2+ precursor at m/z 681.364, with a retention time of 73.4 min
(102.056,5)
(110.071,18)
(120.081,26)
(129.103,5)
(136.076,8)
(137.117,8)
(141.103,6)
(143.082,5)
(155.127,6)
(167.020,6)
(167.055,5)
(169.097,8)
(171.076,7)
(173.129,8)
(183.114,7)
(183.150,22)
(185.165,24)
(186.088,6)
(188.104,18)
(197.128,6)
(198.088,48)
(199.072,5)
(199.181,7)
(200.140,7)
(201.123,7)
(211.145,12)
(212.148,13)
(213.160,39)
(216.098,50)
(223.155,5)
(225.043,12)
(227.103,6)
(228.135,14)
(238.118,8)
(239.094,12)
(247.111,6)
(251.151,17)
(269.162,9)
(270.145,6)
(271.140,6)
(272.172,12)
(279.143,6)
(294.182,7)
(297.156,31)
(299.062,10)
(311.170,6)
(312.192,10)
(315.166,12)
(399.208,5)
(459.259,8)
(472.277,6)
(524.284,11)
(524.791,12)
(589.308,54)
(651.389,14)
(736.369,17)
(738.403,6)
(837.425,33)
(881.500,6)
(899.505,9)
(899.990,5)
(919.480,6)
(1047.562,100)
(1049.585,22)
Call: NTVPITFPSSYK(+8)
Certainty: firm
PTMs: a heavy SILAC label on K12; Monoisotopic mass: 1360.7118 Da; Matched intensity: 57%; Bond coverage: 6 of 11; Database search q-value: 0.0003; Species: Homo sapiens; Neutral mass: 1360.713 Da; Stretches of unproven order: N1-T2, P4-I5, P8-Y11
Fragment annotation: y1+ 155.13; y5+ 589.31; y6+ 736.37; y7+ 837.43; y9+ 1047.56; y9++ 524.28; b2+ 216.10; b3+ 315.17; y1-H2O+ 137.12; b2-H2O+ 198.09; b2-NH3+ 199.07; b3-H2O+ 297.16; a2+ 188.10; int. TV-CO 173.13; int. TV-H2O 183.11; int. PI-CO 183.15; int. VP 197.13; int. TV 201.12; int. PI 211.15; int. PIT-H2O 294.18; int. PIT 312.19; int. PITF 459.26; Imm-F 120.08; Imm-Y 136.08

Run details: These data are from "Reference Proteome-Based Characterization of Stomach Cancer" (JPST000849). The sample originates from Homo sapiens. Recorded for this sample: strain: SNU-1; material: cells; health: stomach cancer; fraction: fraction 7. Protein digestion was performed with trypsin. MS/MS on Q Exactive, fragmentation by HCD.